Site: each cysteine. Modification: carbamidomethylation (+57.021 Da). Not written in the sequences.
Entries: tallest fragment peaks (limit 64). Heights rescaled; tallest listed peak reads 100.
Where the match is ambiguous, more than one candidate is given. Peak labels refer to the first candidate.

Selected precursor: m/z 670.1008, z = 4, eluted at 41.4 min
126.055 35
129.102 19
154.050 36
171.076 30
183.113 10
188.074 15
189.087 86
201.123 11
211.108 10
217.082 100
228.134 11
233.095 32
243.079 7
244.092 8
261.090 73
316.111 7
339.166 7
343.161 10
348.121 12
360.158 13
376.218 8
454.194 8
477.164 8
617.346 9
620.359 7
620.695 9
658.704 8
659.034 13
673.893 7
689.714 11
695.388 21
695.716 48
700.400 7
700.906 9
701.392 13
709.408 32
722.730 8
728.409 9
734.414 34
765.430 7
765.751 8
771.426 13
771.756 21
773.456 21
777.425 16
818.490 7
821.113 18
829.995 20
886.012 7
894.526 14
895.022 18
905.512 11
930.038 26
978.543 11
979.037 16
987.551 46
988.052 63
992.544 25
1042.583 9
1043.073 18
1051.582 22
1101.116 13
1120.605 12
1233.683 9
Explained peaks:
mz,ion
376.218,y3+ +TQK
818.490,y7+
905.512,y8+ +S
992.544,y9+ +S
1120.605,y10+ +Q
1233.683,y11+ +L
617.346,y11++
673.893,y12++ +L
709.408,y13++ +A
773.456,y14++ +K
829.995,y15++ +L
894.526,y16++ +E
930.038,y17++ +A
620.359,y17+++
987.551,y18++ +D
658.704,y18+++
1051.582,y19++ +Q
701.392,y19+++
1101.116,y20++ +V
734.414,y20+++
777.425,y21+++ +E
821.113,y22+++ +M
217.082,b2+ +SE
348.121,b3+ +M
477.164,b4+ +E
129.102,y1-H2O+
700.400,y13-H2O++
886.012,y16-NH3++
978.543,y18-H2O++
979.037,y18-NH3++
1042.583,y19-H2O++
1043.073,y19-NH3++
189.087,a2+
228.134,int VQ
233.095,int EM-CO
243.079,int EM-H2O
244.092,int QD
261.090,int EM
316.111,int DAE
343.161,int VQD
360.158,int MEV
620.695,y17+++ 13C
659.034,y18+++ 13C
700.906,y13-H2O++ 13C
895.022,y16++ 13C
988.052,y18++ 13C
Top hit: SEMEVQDAELKALLQSSASRKTQK
Confidence: 0.99
Lower-ranked matches: none in contention
Modified residues: none; Chemical formula: C111H193N33O41S; Bonds covered: 17 of 23; Protein match: Proliferation-associated protein 2G4 (PA2G4, Q9UQ80); Position in protein: 345-368; Protein's organism: Homo sapiens; Neutral mass: 2676.374 Da; Stretches of unproven order: S1-E2, A18-K21, T22-K24

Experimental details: The sample originates from Homo sapiens. Enzymatic digestion was performed using trypsin. Fragmentation mode: HCD.